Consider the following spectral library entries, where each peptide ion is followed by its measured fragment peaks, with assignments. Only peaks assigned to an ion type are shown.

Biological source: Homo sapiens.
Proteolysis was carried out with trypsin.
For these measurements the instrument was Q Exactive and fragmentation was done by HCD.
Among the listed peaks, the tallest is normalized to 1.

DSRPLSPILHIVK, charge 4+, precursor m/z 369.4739
110.071:0.867 imm. H
112.086:0.153 imm. R-NH3
129.102:0.936 y1-H2O
130.086:0.790 y1-NH3
147.113:1.000 y1
175.071:0.175 a2
246.181:0.351 y2
248.665:0.172 y4++
273.853:0.369 y7+++
341.156:0.090 b3-H2O
359.167:0.768 b3
359.264:0.261 y3
361.750:0.081 y6++
410.275:0.538 y7++
456.221:0.195 b4
496.323:0.332 y4
541.307:0.488 a5
551.296:0.141 b5-H2O
569.302:0.513 b5
609.407:0.555 y5
722.494:0.182 y6
How sure: very high, 99%

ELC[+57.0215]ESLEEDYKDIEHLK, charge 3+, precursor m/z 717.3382
110.071:0.389 imm. H
129.102:0.616 y1-H2O
130.086:0.148 y1-NH3
133.043:0.458 imm. C(cam)
136.076:1.000 imm. Y
147.113:0.260 y1
215.139:0.487 a2
225.123:0.143 b2-H2O
243.134:0.134 b2
260.197:0.126 y2
385.153:0.158 b3-H2O
645.311:0.106 y10++
754.407:0.135 y6
809.900:0.189 y13++
874.425:0.094 y14++
954.437:0.051 y15++
1160.585:0.163 y9
1289.618:0.090 y10
1290.616:0.091 y10 isotope
How sure: very high, 99%

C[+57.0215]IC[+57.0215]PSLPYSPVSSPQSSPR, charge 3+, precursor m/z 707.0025
133.043:1.000 a1
136.076:0.270 imm. Y
175.119:0.098 y1
255.146:0.040 y2-NH3
266.150:0.062 SPV-H2O internal
272.173:0.083 y2
274.121:0.114 b2
280.165:0.224 PSL-H2O internal
284.161:0.074 SPV internal
298.175:0.099 PSL internal
330.142:0.063 PYS-H2O internal
336.177:0.232 y6++
348.155:0.264 PYS internal
359.203:0.043 y3
371.192:0.041 SPVS internal
446.235:0.088 y4
521.270:0.127 y10++
544.274:0.054 PYSPV internal
555.783:0.049 y11-H2O++
564.786:0.059 y11++
574.297:0.058 y5
645.327:0.060 PSLPYS internal
671.346:0.433 y6
694.843:0.124 y13++
751.393:0.038 y14++
758.379:0.195 y7
843.430:0.039 y16++
845.410:0.572 y8
944.484:0.101 y9
1041.533:0.468 y10
1128.564:0.233 y11
1388.680:0.260 y13
How sure: very high, 99%

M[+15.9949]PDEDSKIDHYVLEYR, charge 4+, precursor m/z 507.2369
110.071:0.320 imm. H
136.076:1.000 imm. Y
158.093:0.062 y1-NH3
175.119:0.287 y1
181.097:0.086 b2-CH4SO
321.157:0.041 y2-NH3
338.182:0.343 y2
342.202:0.040 VLE internal
357.213:0.291 KID internal
366.176:0.050 IDH internal
467.226:0.137 y3
490.254:0.069 y7++
540.192:0.153 b5-CH4SO
580.308:0.394 y4
604.312:0.065 y9++
679.377:0.248 y5
842.438:0.119 y6
How sure: very high, 99%